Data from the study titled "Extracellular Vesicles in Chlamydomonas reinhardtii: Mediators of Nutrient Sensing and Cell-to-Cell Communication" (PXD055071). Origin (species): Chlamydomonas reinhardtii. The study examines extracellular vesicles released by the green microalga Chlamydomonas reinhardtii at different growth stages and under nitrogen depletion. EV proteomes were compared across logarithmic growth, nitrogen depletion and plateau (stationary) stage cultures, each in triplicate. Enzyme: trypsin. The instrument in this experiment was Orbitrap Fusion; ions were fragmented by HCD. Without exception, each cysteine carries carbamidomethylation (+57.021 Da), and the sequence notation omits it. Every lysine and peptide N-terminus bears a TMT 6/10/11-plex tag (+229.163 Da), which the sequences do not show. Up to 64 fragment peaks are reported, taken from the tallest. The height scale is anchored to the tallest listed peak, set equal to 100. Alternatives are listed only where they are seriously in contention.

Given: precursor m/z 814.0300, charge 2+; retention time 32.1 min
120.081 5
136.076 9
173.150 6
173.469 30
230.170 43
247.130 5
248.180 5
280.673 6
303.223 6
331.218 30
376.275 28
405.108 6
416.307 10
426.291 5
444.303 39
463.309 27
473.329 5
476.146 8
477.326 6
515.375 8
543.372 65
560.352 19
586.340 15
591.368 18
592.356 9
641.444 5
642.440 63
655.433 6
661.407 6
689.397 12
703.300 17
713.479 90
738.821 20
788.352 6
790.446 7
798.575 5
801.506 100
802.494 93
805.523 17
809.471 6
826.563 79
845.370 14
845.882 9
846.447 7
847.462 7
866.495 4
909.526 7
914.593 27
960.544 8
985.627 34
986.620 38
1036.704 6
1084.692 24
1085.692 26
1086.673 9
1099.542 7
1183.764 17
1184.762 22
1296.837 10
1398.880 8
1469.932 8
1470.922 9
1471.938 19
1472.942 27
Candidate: TIVVALPIQSK - almost certain
Modifications: only the fixed ones
Molecular formula: C70[13C]8H137N15[15N]2O19
Calculated mass: 1626.0486 Da
Bonds covered: 9 of 10
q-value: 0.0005
Observed mass: 1626.045 Da
Identified fragments: 801.506 -> y5+, 713.479 -> b5+, 826.563 -> b6+, 543.372 -> b3+, 642.440 -> b4+, 230.170 -> tag ion, 444.303 -> b2+, 985.627 -> y7+, 331.218 -> b1+, 376.275 -> y1+, 463.309 -> y2+, 914.593 -> y6+, 1085.692 -> y8+ isotope, 1084.692 -> y8+, 1184.762 -> y9+ isotope, 591.368 -> y3+, 805.523 -> precursor-NH3++, 1183.764 -> y9+, 416.307 -> a2+, 515.375 -> a3+, 1036.704 -> b8+, 303.223 -> a1+, 426.291 -> b2-H2O+